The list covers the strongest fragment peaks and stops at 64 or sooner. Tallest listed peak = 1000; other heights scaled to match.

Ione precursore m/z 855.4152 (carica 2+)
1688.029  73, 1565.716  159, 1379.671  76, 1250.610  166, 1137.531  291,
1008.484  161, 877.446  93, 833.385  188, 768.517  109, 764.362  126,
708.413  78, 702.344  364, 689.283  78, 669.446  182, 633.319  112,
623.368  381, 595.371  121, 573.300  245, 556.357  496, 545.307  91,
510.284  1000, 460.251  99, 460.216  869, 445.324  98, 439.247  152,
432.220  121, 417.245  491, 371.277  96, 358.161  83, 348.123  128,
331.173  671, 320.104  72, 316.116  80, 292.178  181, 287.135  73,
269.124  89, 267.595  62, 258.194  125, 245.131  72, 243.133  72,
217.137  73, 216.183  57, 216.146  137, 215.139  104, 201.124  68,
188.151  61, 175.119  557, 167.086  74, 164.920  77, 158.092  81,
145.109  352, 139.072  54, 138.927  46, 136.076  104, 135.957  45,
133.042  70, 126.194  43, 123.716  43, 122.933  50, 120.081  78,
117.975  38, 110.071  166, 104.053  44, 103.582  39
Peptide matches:
1) [+144.1021]-ADEIEMIMTDLER [0.99]
Mods: an iTRAQ 4-plex tag on the N-terminus
Error: +1.5 ppm
Matched intensity: 55%
Cleavages seen: 10 of 12
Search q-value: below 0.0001
From protein: Homeobox protein cut-like 1 (Cux1, P53564)
Position in protein: 226-238
Precursor neutral mass: 1708.816 Da
Order not shown by the fragments: T9-D10, L11-E12
Matched peaks:
1688.029  73 ?, 1565.716  159 ?, 1379.671  76 ?, 1250.610  166 y10, 1137.531  291 y9,
1008.484  161 y8, 877.446  93 y7, 833.385  188 b6, 768.517  109 ?, 764.362  126 y6,
708.413  78 ?, 702.344  364 b5, 689.283  78 ?, 669.446  182 ?, 633.319  112 y5,
623.368  381 ?, 595.371  121 ?, 573.300  245 b4, 556.357  496 ?, 545.307  91 a4,
510.284  1000 ?, 460.251  99 ?, 460.216  869 b3, 445.324  98 ?, 439.247  152 ?,
432.220  121 a3, 417.245  491 y3, 371.277  96 ?, 358.161  83 internal-DEI, 348.123  128 internal-MTD,
331.173  671 b2, 320.104  72 ?, 316.116  80 ?, 292.178  181 ?, 287.135  73 y2-NH3,
269.124  89 ?, 267.595  62 ?, 258.194  125 ?, 245.131  72 internal-MI, 243.133  72 internal-EI,
217.137  73 internal-MI-CO, 216.183  57 ?, 216.146  137 b1, 215.139  104 internal-EI-CO, 201.124  68 ?,
188.151  61 a1, 175.119  557 y1, 167.086  74 ?, 164.920  77 ?, 158.092  81 y1-NH3,
145.109  352 tag ion, 139.072  54 ?, 138.927  46 ?, 136.076  104 ?, 135.957  45 ?,
133.042  70 ?, 126.194  43 ?, 123.716  43 ?, 122.933  50 ?, 120.081  78 ?,
117.975  38 ?, 110.071  166 ?, 104.053  44 immonium M, 103.582  39 ?

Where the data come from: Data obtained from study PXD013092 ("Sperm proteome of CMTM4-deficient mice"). The sample was obtained from Mus musculus. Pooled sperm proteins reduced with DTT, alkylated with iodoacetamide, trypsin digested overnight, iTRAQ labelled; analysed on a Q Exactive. Sample conditions: material: sperm; itraq mix: Cmtm4 knockout and wild type. Proteolysis: trypsin. Spectra were acquired on Q Exactive.